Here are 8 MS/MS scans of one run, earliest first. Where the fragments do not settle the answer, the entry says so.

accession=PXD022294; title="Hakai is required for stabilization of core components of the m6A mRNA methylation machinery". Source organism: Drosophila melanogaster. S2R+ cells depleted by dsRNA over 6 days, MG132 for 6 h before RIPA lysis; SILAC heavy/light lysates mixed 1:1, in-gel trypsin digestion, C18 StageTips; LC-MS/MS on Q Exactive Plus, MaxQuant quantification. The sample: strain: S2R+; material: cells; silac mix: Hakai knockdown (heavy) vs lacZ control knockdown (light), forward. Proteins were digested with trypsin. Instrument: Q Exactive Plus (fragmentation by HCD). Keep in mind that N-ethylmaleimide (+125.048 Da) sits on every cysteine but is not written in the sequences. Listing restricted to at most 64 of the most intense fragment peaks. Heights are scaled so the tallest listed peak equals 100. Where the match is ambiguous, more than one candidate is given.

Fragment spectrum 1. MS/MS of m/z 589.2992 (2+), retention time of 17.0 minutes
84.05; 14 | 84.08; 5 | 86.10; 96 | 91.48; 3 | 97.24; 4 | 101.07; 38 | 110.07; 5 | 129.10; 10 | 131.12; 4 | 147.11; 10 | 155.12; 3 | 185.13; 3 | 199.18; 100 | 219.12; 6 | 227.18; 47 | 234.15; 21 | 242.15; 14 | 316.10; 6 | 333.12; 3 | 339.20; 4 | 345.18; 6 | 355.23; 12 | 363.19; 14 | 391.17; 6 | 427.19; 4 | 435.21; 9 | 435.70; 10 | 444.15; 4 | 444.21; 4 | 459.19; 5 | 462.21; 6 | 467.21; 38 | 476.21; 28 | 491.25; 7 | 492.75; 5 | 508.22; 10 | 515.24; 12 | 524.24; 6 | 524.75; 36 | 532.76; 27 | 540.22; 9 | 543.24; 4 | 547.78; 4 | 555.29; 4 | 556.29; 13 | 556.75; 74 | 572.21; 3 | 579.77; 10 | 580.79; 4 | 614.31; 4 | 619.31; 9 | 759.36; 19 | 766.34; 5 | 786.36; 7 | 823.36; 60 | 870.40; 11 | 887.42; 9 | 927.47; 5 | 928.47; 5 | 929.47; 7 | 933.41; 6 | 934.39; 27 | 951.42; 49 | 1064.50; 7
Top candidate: ILQGM(+15.99)QQQ(+0.98)SK (0.98)
Mods: oxidation on M5 and deamidation on Q8; Intensity explained: 69%; Stretches of unproven order: none
Identified fragments: 84.05 is imm. Q-17, 84.08 is imm. K-17, 86.10 is imm. L/I, 101.07 is imm. Q, 129.10 is y1-18, 147.11 is y1, 199.18 is a2, 227.18 is b2, 234.15 is y2, 242.15 is internal LQ, 333.12 is internal QGM(+15.99), 345.18 is y3-18, 355.23 is b3, 363.19 is y3, 444.21 is y8-64^2, 467.21 is y8-18^2, 476.21 is y8^2, 491.25 is y4, 524.24 is y9-17^2, 532.76 is y9^2, 580.79 is parent-17^2, 619.31 is y5, 759.36 is y7-64, 766.34 is y6, 823.36 is y7, 887.42 is y8-64, 933.41 is y8-18, 934.39 is y8-17, 951.42 is y8, 1064.50 is y9

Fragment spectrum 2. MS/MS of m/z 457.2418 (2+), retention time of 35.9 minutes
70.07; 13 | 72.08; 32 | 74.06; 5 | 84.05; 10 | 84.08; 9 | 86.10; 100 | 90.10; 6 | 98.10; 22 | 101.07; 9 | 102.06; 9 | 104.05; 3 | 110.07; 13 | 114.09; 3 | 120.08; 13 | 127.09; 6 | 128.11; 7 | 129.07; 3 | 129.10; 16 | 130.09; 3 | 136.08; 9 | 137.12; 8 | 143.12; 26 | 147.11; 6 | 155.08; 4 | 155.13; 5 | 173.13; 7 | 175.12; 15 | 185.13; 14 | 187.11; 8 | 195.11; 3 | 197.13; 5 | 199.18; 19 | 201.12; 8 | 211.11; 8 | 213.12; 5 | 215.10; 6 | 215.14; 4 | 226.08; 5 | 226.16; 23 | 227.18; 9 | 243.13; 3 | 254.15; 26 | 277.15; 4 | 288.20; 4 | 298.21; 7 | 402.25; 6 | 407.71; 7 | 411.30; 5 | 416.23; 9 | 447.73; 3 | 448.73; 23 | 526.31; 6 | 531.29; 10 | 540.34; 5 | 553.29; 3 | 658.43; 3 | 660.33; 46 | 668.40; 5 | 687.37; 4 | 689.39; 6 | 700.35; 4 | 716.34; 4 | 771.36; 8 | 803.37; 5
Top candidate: (+26.02)-VQEENLR (0.85)
Mods: an acetaldehyde adduct on the N-terminus; Intensity explained: 50%; Stretches of unproven order: V1-Q2
Identified fragments: 72.08 is imm. V, 84.05 is imm. E-18, 86.10 is imm. L/I, 98.10 is a1, 101.07 is imm. Q, 102.06 is imm. E, 175.12 is y1, 226.16 is a2, 254.15 is b2, 288.20 is y2, 402.25 is y3, 448.73 is parent-17^2, 531.29 is y4, 660.33 is y5, 771.36 is y6-17

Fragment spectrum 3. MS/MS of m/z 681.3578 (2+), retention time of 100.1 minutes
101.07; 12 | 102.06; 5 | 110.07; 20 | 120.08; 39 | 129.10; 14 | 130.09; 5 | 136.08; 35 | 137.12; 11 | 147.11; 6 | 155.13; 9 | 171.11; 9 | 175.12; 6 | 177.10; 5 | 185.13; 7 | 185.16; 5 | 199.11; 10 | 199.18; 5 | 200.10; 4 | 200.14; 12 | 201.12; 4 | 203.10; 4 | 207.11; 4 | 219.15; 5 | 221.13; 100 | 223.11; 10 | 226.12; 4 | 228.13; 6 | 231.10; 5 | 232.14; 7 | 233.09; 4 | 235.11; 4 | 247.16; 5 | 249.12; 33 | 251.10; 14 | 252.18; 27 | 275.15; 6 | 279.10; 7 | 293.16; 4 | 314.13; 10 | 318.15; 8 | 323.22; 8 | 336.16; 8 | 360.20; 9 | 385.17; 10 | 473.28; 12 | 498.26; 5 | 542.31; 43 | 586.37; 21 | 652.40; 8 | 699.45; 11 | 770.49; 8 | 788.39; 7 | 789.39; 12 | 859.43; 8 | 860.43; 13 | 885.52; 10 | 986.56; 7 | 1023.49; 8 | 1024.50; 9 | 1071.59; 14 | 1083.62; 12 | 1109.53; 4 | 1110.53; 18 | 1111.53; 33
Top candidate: YDPTN(+0.98)AILLQGR (0.99)
Mods: deamidation on N5; Intensity explained: 30%; Stretches of unproven order: Y1-D2
Identified fragments: 101.07 is imm. Q, 136.08 is imm. Y, 175.12 is y1, 232.14 is y2, 251.10 is a2, 279.10 is b2, 314.13 is internal DPT, 360.20 is y3, 385.17 is internal PTN(+0.98)A, 473.28 is y4, 498.26 is internal PTN(+0.98)AI, 542.31 is y10^2, 586.37 is y5, 699.45 is y6, 770.49 is y7, 885.52 is y8, 986.56 is y9, 1083.62 is y10

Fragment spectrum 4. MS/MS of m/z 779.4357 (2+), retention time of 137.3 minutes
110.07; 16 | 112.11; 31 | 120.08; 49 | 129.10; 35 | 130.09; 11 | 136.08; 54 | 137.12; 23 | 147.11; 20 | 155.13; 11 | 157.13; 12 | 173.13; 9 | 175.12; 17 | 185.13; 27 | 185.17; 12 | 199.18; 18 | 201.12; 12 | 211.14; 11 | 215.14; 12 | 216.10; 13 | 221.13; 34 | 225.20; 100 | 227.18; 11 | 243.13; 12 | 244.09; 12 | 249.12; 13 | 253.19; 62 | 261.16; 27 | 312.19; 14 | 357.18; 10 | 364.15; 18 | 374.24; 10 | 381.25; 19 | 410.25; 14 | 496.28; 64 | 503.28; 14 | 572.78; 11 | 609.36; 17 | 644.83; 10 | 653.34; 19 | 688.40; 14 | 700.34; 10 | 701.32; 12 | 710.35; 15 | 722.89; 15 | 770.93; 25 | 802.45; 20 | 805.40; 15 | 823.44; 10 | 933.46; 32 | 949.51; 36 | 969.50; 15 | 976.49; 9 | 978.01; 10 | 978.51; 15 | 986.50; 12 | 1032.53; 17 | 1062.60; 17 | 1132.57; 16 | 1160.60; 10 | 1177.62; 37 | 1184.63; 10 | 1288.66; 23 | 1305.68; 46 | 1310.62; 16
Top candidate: (+26.02)-LLQDLFNGKELNK (0.60)
Identified fragments: 112.11 is a1, 120.08 is imm. F, 129.10 is y1-18, 130.09 is y1-17, 147.11 is y1, 215.14 is internal EL-28, 216.10 is internal QD-28, 225.20 is a2, 243.13 is internal EL, 244.09 is internal QD, 253.19 is b2, 261.16 is y2, 357.18 is internal LQD, 374.24 is y3, 381.25 is b3, 496.28 is b4, 503.28 is y4, 609.36 is b5, 644.83 is y11-17^2, 653.34 is y11^2, 688.40 is y6, 770.93 is parent-17^2, 802.45 is y7, 949.51 is y8, 1062.60 is y9, 1160.60 is y10-17, 1177.62 is y10, 1184.63 is b10, 1288.66 is y11-17, 1305.68 is y11

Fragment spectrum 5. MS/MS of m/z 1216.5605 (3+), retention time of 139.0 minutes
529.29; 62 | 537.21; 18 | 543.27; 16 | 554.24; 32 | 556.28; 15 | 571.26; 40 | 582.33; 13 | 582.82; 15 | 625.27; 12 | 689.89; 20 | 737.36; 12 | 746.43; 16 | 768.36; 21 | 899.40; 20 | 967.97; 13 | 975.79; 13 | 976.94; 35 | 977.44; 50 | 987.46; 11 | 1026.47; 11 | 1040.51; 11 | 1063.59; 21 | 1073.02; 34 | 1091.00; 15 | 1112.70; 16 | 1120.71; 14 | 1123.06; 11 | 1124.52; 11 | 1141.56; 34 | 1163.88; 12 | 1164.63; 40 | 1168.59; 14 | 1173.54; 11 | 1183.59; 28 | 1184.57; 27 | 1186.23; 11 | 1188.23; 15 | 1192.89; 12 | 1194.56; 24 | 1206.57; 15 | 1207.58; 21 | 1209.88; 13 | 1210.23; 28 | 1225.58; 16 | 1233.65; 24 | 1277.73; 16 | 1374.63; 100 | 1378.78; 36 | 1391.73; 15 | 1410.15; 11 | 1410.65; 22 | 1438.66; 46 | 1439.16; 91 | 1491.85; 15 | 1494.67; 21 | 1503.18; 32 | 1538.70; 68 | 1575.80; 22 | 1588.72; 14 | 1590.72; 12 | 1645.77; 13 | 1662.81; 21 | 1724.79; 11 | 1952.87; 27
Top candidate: GWNNVAEGAPNDLEAGVPDHGEFEPSLEYEFTR picked at isotope +1 (0.90)
Mods: none; Intensity explained: 45%; Stretches of unproven order: G1-V5, P10-A15, P18-E24, P25-R33
Identified fragments: 543.27 is a5, 554.24 is b5-17, 571.26 is b5, 625.27 is b6-17, 899.40 is b9, 976.94 is y16^2, 977.44 is y16^2+i, 1026.47 is y17^2, 1124.52 is y9-17, 1141.56 is y9, 1374.63 is y24^2, 1410.15 is y25^2, 1410.65 is y25^2+i, 1438.66 is y26^2, 1439.16 is y26^2+i, 1494.67 is y27-17^2, 1503.18 is y27^2, 1538.70 is b15, 1952.87 is y16

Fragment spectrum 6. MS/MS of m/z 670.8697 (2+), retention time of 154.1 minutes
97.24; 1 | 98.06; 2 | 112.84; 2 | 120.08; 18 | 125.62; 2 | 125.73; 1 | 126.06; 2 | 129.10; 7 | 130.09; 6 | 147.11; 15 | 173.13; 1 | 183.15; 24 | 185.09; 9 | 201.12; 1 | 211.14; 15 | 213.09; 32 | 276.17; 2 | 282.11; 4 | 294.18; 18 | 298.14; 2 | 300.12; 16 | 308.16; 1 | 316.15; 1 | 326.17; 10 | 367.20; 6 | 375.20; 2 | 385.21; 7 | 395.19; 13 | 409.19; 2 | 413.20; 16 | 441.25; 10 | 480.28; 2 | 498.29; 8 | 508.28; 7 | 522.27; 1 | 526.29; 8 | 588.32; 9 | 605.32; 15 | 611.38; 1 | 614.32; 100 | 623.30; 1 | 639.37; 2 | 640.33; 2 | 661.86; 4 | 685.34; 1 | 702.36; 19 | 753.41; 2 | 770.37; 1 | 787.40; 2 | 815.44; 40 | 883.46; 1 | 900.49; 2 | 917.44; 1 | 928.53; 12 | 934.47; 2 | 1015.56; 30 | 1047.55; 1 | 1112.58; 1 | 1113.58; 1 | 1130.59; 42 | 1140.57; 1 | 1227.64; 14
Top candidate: LPN(+0.98)SILNFFFK (0.99)
Mods: deamidation on N3; Intensity explained: 94%; Stretches of unproven order: none
Identified fragments: 120.08 is imm. F, 129.10 is y1-18, 130.09 is y1-17, 147.11 is y1, 173.13 is internal SI-28, 183.15 is a2, 185.09 is internal PN(+0.98)-28, 201.12 is internal SI, 211.14 is b2, 213.09 is internal PN(+0.98), 276.17 is y2-18, 282.11 is internal PN(+0.98)S-18, 294.18 is y2, 298.14 is internal N(+0.98)SI-18, 300.12 is internal PN(+0.98)S, 308.16 is b3-18, 316.15 is internal N(+0.98)SI, 326.17 is b3, 375.20 is internal LNF, 385.21 is a4, 395.19 is b4-18, 409.19 is internal NFF, 413.20 is b4, 441.25 is y3, 498.29 is a5, 522.27 is internal LNFF, 526.29 is b5, 588.32 is y4, 605.32 is y10-18^2, 611.38 is a6, 614.32 is y10^2, 639.37 is b6, 640.33 is internal PN(+0.98)SILN, 661.86 is parent-18^2, 685.34 is y5-17, 702.36 is y5, 753.41 is b7, 815.44 is y6, 883.46 is b8-17, 900.49 is b8, 928.53 is y7, 1015.56 is y8, 1047.55 is b9, 1112.58 is y9-18, 1113.58 is y9-18+i, 1130.59 is y9, 1227.64 is y10

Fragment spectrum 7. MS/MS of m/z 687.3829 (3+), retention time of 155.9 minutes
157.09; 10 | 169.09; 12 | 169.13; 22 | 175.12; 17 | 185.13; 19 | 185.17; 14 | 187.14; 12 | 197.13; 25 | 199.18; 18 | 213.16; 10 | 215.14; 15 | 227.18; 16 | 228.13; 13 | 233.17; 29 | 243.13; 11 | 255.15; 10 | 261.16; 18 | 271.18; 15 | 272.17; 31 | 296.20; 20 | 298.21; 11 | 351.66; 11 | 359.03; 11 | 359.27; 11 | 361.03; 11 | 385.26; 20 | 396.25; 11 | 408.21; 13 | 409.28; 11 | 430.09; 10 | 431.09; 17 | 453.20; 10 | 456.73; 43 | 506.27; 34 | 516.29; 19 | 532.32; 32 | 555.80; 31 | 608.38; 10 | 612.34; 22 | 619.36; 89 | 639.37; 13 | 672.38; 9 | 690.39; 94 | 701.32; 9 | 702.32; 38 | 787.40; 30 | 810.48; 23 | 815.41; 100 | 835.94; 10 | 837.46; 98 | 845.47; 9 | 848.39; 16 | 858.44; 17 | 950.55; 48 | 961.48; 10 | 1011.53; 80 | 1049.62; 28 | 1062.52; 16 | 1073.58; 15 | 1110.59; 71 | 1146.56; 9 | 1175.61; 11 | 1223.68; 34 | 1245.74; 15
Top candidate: (+42.01)-DRYPQLPVVLFASFLPR (0.60)
Identified fragments: 169.13 is internal PV-28, 175.12 is y1, 185.17 is internal VL-28, 197.13 is internal PV, 213.16 is internal VL, 233.17 is internal LF-28, 255.15 is y2-17, 261.16 is internal LF, 272.17 is y2, 296.20 is internal PVV, 351.66 is b5^2, 385.26 is y3, 408.21 is b6^2, 409.28 is internal LPVV, 456.73 is b7^2, 506.27 is b8^2, 532.32 is y4, 555.80 is b9^2, 612.34 is b10^2, 619.36 is y5, 690.39 is y6, 702.32 is b5, 815.41 is b6, 837.46 is y7, 950.55 is y8, 1011.53 is b8, 1049.62 is y9, 1110.59 is b9, 1223.68 is b10, 1245.74 is y11

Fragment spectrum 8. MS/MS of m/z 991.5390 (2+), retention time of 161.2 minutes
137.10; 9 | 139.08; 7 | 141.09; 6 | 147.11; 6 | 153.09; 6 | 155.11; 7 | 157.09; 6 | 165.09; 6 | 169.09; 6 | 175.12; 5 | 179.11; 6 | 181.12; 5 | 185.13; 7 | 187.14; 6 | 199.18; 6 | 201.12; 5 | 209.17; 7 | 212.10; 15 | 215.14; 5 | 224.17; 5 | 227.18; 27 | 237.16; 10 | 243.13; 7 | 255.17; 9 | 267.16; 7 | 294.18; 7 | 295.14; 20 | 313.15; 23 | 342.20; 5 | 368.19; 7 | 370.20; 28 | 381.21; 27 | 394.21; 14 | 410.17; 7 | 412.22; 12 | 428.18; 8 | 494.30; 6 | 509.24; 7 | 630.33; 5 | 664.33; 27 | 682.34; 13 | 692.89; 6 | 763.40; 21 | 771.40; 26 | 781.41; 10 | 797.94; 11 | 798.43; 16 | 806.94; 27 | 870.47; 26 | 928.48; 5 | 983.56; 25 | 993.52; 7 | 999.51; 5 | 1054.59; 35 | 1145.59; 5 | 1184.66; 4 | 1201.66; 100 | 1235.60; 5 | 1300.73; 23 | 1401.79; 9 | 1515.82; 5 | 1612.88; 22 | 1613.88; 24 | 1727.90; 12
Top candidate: (+42.01)-VLDPNTVFALVNYISFK (0.85)
Mods: acetylation on the N-terminus; Intensity explained: 79%; Stretches of unproven order: V1-L2, N12-Y13
Identified fragments: 147.11 is y1, 185.13 is internal AL, 201.12 is internal TV, 212.10 is internal PN, 227.18 is a2, 237.16 is b2-18, 255.17 is b2, 294.18 is y2, 295.14 is internal PNT-18, 313.15 is internal PNT, 342.20 is a3, 370.20 is b3, 381.21 is y3, 412.22 is internal PNTV, 428.18 is internal DPNT, 494.30 is y4, 630.33 is internal PNTVFA, 664.33 is b6-18, 682.34 is b6, 763.40 is b7-18, 771.40 is y6, 781.41 is b7, 797.94 is y14-18^2, 798.43 is y14-17^2, 806.94 is y14^2, 870.47 is y7, 928.48 is b8, 983.56 is y8, 999.51 is b9, 1054.59 is y9, 1201.66 is y10, 1300.73 is y11, 1401.79 is y12, 1515.82 is y13, 1612.88 is y14, 1613.88 is y14+i, 1727.90 is y15